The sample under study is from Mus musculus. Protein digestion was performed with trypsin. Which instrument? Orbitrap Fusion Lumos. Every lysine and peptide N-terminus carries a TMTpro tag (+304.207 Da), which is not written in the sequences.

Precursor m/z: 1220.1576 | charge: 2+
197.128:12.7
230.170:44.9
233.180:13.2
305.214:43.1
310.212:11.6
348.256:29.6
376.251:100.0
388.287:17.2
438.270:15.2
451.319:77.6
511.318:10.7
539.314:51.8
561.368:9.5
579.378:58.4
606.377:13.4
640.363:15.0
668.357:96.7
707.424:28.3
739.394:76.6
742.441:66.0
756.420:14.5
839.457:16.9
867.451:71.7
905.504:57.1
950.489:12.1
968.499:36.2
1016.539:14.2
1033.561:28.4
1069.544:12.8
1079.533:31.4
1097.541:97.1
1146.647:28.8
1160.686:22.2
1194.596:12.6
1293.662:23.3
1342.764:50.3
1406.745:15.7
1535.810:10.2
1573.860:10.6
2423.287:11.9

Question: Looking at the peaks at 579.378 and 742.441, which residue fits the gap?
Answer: The gap comes to 163.063. The residue that fits is tyrosine (Y), residue mass 163.063.

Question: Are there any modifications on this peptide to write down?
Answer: No, none.

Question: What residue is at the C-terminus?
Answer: Lysine (K).

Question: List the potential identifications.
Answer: AYEAQTEPVLQYYQK (prob. 0.99)

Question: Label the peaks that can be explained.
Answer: 197.13 int(PV); 305.21 cleaved tag; 310.21 int(PVL); 348.26 a1; 376.25 b1; 438.27 int(PVLQ); 451.32 y1; 511.32 a2; 539.31 b2; 561.37 y2-H2O; 579.38 y2; 640.36 a3; 668.36 b3; 739.39 b4; 742.44 y3; 839.46 a5; 867.45 b5; 905.50 y4; 950.49 b6-H2O; 968.50 b6; 1016.54 y5-NH3; 1033.56 y5; 1069.54 a7; 1079.53 b7-H2O; 1097.54 b7; 1146.65 y6; 1194.60 b8; 1293.66 b9; 1342.76 y8; 1406.75 b10

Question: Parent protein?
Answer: GTP:AMP phosphotransferase AK3, mitochondrial (Ak3, Q9WTP7), residues 175 to 189.

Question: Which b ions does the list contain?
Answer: b1, b2, b3, b4, b5, b6, b7, b8, b9 and b10.

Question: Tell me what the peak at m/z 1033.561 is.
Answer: m/z: 1033.561 | Ion: y5 | Description: the last 5 residues (QYYQK), charge 1+